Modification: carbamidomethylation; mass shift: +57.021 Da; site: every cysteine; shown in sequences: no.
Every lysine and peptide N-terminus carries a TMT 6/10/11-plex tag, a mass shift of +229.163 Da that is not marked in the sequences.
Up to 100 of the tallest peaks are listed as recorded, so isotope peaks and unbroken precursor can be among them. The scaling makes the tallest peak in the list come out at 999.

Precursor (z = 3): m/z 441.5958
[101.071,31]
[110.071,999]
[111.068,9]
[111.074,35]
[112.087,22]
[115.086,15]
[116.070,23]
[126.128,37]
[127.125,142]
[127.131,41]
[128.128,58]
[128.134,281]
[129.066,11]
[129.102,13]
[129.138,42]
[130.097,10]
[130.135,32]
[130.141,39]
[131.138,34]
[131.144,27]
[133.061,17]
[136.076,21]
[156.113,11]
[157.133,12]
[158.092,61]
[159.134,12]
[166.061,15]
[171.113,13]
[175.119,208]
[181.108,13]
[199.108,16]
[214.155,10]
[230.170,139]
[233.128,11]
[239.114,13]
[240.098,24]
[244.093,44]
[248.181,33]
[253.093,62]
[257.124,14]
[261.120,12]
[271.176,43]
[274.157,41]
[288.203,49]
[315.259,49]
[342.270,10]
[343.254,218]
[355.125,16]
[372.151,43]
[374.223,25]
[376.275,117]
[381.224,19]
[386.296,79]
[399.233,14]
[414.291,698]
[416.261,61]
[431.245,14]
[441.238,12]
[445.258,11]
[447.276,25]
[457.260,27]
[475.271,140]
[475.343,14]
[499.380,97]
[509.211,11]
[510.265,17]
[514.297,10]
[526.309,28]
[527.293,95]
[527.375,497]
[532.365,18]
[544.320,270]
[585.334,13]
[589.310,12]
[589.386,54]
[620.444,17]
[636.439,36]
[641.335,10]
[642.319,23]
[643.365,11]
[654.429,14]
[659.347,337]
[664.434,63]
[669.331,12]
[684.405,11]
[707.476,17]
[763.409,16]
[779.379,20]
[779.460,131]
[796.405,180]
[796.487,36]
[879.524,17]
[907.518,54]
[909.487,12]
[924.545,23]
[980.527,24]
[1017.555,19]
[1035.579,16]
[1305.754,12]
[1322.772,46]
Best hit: LALHDQQLR
Probability correct: 99%
Calculated mass: 1321.7669 Da
Bonds covered: 8 of 8
Taxon: Homo sapiens
Measured neutral mass: 1321.766 Da
Peak labels: H immonium (110.071), b2 (414.291), b3 (527.375), y5 (659.347), tag reporter (128.134), y4 (544.320), b1 (343.254), y1 (175.119), y6 (796.405), tag reporter (127.125), whole tag (230.170), b5 (779.460), a3 (499.380), y4-NH3 (527.293), a2 (386.296), b4 (664.434), int(HD) (253.093), y3 (416.261), y1-NH3 (158.092), tag reporter (128.128), b6 (907.518), y2 (288.203), a1 (315.259), prec (1322.772), int(DQ) (244.093), y2-NH3 (271.176), int(DQQ) (372.151), tag reporter (129.138), tag reporter (127.131), tag reporter (130.141), tag reporter (126.128), a4 (636.439), H immonium+i (111.074), tag reporter (131.138), tag reporter (130.135), Q immonium (101.071), y4-H2O (526.309), tag reporter (131.144), y8 (980.527), y5-NH3 (642.319), R-NH3 immonium (112.087), y6-NH3 (779.379), a6 (879.524), b7 (1035.579), int(QQ) (257.124), y3-NH3 (399.233), y7 (909.487), b6-H2O²⁺ (445.258), int(HDQQ) (509.211), y5-H2O (641.335)

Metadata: The sample analysed here came from Homo sapiens. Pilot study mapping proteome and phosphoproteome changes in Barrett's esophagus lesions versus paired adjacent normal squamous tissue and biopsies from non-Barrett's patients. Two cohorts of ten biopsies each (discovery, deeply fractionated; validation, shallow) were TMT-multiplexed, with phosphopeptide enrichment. Recorded for this sample: material: esophageal biopsy; multiplexed: Barrett's esophagus, paired adjacent normal and non-Barrett's control biopsies. The proteins underwent trypsin digestion. The mass spectrometer used for acquisition was Q Exactive HF-X. Charge deconvolution was applied to those fragments whose charge was readable.